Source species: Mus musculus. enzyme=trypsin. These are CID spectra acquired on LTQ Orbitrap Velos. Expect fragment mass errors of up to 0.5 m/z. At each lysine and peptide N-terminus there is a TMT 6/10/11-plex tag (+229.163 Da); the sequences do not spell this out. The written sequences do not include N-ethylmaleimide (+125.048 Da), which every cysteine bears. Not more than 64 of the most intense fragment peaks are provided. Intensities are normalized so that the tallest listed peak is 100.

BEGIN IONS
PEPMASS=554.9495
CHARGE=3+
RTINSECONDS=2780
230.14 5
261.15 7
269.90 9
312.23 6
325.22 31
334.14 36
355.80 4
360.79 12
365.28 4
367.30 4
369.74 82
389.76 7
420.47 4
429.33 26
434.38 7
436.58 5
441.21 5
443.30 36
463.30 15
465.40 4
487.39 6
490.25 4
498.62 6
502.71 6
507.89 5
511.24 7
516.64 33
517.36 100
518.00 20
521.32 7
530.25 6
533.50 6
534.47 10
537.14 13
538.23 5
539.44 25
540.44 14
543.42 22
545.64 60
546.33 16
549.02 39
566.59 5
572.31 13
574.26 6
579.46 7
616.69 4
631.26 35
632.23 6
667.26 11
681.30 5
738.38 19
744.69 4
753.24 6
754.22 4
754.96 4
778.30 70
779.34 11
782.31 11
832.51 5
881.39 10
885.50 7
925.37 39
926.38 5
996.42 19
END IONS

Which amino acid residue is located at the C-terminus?
Arginine, written R.

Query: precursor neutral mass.
It is 1661.827 Da, since (m/z − 1.00728) × 3 gives that value.

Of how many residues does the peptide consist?
Peptide length = 11 residues.

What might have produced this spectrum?
HATQAFFDCLR
Confidence: very strong, 99%
Competing matches: -

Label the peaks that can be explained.
631.26 (y4), 778.30 (y5), 389.76 (y5(2+)), 925.37 (y6), 463.30 (y6(2+)), 996.42 (y7), 498.62 (y7(2+)), 367.30 (b1), 667.26 (b4), 334.14 (b4(2+)), 738.38 (b5), 369.74 (b5(2+)), 885.50 (b6), 443.30 (b6(2+)), 516.64 (b7(2+)), 574.26 (b8(2+)), 521.32 (b3-18), 360.79 (b5-18(2+)), 511.24 (a3), 549.02 (precursor-18(3+)), 632.23 (y4 13C), 779.34 (y5 13C), 926.38 (y6 13C)

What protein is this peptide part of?
Dehydrogenase/reductase SDR family member 7B (Dhrs7b, Q99J47), residues 210 to 220.

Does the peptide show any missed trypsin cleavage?
Missed cleavages: none.

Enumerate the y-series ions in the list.
y4, y5, y6 and y7.

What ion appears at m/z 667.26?
m/z 667.26 is assigned as b4, that is, the first 4 residues (HATQ), charge 1+.